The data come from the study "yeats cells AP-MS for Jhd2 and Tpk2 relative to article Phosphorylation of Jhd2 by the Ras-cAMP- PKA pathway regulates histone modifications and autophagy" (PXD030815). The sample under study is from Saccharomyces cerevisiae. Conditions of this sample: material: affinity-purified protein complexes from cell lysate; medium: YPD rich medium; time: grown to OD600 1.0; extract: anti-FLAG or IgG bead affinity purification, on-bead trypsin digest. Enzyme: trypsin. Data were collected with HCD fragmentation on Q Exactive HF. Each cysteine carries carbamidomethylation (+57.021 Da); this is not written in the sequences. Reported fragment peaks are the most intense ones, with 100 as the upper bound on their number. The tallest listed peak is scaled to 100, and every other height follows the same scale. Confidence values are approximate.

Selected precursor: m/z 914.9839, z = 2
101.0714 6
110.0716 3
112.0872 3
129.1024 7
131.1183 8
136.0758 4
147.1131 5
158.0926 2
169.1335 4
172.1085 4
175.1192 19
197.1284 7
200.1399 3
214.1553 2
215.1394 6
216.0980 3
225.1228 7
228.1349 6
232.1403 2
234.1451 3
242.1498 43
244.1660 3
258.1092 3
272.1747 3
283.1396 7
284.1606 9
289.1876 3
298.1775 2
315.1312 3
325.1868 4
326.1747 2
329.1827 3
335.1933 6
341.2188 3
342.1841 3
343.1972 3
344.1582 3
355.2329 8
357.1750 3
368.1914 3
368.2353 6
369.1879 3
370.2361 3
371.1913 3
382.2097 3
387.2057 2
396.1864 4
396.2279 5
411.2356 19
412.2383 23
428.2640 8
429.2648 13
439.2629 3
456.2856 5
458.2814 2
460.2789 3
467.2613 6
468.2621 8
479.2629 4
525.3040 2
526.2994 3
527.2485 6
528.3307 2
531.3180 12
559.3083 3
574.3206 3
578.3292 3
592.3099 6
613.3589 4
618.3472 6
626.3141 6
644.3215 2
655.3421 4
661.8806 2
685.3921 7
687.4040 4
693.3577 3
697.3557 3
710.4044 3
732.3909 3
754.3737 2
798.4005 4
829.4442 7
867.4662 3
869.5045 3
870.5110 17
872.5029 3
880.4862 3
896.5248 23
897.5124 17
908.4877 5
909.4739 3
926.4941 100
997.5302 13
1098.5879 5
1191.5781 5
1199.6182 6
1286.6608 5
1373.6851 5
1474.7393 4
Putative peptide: LQLTSSTTAPPNSPVTSK (99%)
Molecular formula: C78H133N21O29
Precursor error: -2.5 ppm
Matched intensity: 45%
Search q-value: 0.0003
Species: Saccharomyces cerevisiae
Matched peaks: 101.0714 [imm. Q], 129.1024 [y1-H2O], 147.1131 [y1], 214.1553 [a2], 225.1228 [b2-NH3], 234.1451 [y2], 242.1498 [b2], 284.1606 [internal SPV], 298.1775 [internal PVT], 325.1868 [internal QLT-H2O], 335.1933 [y3], 343.1972 [internal QLT], 355.2329 [b3], 371.1913 [internal TTAP], 396.1864 [internal PPNS], 456.2856 [b4], 525.3040 [b5-H2O], 531.3180 [y5], 592.3099 [internal PPNSPV], 618.3472 [y6], 732.3909 [y7], 829.4442 [y8], 908.4877 [y9-H2O], 909.4739 [y9-NH3], 926.4941 [y9], 997.5302 [y10], 1098.5879 [y11], 1199.6182 [y12], 1286.6608 [y13], 1373.6851 [y14], 1474.7393 [y15]